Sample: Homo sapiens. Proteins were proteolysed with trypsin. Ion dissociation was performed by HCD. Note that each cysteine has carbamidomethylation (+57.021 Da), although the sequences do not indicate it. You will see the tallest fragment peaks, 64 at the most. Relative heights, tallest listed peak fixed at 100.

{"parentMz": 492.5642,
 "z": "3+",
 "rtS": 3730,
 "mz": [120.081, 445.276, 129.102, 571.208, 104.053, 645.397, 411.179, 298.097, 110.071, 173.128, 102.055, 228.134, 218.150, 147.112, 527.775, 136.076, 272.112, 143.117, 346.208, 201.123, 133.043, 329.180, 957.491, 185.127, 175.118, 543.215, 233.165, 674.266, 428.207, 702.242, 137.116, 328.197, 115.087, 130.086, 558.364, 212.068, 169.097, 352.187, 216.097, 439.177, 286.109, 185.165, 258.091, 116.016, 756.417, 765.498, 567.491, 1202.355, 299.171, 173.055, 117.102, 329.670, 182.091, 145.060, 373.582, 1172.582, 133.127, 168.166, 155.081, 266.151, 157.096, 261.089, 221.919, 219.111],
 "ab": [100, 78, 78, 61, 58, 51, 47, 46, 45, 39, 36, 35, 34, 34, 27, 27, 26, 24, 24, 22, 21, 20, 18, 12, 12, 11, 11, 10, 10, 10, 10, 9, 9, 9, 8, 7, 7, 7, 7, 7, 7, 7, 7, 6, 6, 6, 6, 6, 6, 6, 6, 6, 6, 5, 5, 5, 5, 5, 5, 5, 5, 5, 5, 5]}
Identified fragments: 102.055 E immonium | 104.053 M immonium | 110.071 H immonium | 129.102 y1-H2O | 130.086 y1-NH3 | 133.043 a1 | 147.112 y1 | 201.123 y2-NH3 | 218.150 y2 | 228.134 int(VQ) | 261.089 int(ME) | 286.109 b4^2+ | 298.097 b2 | 299.171 int(VQA) | 328.197 y3-H2O | 329.180 y3-NH3 | 346.208 y3 | 411.179 b3 | 445.276 y4 | 543.215 a4 | 558.364 y5 | 571.208 b4 | 645.397 y6 | 702.242 b5 | 756.417 y7-H2O
Leading candidate: CHLCMESIVQAK, 99%
Formula: C60H102N18O19S3
Share of listed intensity explained: 61%
Bonds covered: 10 of 11
Protein's organism: Homo sapiens
Stretches of unproven order: C1-H2